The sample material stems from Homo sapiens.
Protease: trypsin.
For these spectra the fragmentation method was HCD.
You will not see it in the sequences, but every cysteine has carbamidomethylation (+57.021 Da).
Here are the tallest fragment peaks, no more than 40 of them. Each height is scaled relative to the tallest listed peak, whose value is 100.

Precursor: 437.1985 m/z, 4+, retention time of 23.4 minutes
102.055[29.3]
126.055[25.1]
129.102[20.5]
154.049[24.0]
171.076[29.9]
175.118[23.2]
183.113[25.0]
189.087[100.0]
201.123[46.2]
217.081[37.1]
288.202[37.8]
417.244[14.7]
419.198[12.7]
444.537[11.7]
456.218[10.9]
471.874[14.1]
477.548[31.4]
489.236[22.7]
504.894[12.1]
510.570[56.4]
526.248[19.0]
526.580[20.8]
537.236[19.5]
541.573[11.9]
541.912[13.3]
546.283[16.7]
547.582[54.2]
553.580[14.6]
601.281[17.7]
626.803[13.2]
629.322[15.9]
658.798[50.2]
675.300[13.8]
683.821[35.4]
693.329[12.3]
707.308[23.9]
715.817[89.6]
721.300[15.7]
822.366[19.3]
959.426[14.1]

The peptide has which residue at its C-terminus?
Residue: arginine (R).

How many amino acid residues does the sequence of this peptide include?
14 residues.

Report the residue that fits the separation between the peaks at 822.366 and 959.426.
Peak-to-peak difference 137.060; matches histidine (H), residue mass 137.059.

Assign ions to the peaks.
175.12 y1 +R, 288.20 y2 +I, 417.24 y3 +E, 546.28 y4 +E, 822.37 y6 +EM(ox), 959.43 y7 +H, 537.24 y8(2+) +N, 601.28 y9(2+) +K, 658.80 y10(2+) +D, 715.82 y11(2+) +N, 477.55 y11(3+), 510.57 y12(3+) +V, 553.58 y13(3+) +E, 217.08 b2 +SE, 629.32 y5-CH4SO, 683.82 y11-CH4SO(2+), 707.31 y11-NH3(2+), 189.09 a2, 102.06 E immonium

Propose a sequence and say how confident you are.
{"SEVNDKNHEM(ox)EEIR": "secure"}

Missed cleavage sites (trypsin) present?
Missed sites: 1, after K6.